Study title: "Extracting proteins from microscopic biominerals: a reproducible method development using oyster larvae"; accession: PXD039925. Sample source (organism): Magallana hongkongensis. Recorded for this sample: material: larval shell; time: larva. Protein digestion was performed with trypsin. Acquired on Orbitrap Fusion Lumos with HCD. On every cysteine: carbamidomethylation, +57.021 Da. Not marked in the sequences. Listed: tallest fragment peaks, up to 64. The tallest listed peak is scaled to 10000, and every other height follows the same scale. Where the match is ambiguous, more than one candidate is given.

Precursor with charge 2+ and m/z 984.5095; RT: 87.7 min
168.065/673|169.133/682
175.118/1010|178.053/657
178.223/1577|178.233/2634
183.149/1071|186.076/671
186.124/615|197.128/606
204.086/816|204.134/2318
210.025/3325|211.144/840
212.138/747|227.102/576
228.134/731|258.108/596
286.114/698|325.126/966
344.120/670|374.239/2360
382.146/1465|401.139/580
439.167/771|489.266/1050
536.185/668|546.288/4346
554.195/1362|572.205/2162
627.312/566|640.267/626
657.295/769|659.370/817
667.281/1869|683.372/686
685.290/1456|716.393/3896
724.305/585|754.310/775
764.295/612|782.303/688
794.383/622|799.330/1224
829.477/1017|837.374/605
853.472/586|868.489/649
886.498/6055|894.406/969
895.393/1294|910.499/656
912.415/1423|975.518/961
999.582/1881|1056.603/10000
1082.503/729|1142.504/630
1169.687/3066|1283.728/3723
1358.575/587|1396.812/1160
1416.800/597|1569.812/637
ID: GGGGGGGGDINIGLGLGIGDGIGK
Chance of being right: 99%
Other contenders: none found
Mods: none | Elemental formula: C82H138N26O30 | Theoretical neutral mass: 1967.0072 Da | Explained intensity: 68% | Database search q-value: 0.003
Labelled peaks: 204.134 = y2 | 374.239 = y4 | 489.266 = y5 | 546.288 = y6 | 659.370 = y7 | 716.393 = y8 | 829.477 = y9 | 886.498 = y10 | 999.582 = y11 | 1056.603 = y12 | 1169.687 = y13 | 1283.728 = y14 | 1396.812 = y15 | 286.114 = b5 | 572.205 = b9 | 685.290 = b10 | 799.330 = b11 | 912.415 = b12 | 186.124 = y2-H2O | 868.489 = y10-H2O | 325.126 = b6-H2O | 382.146 = b7-H2O | 439.167 = b8-H2O | 554.195 = b9-H2O | 667.281 = b10-H2O | 782.303 = b11-NH3 | 894.406 = b12-H2O | 895.393 = b12-NH3 | 657.295 = a10 | 228.134 = internal-IN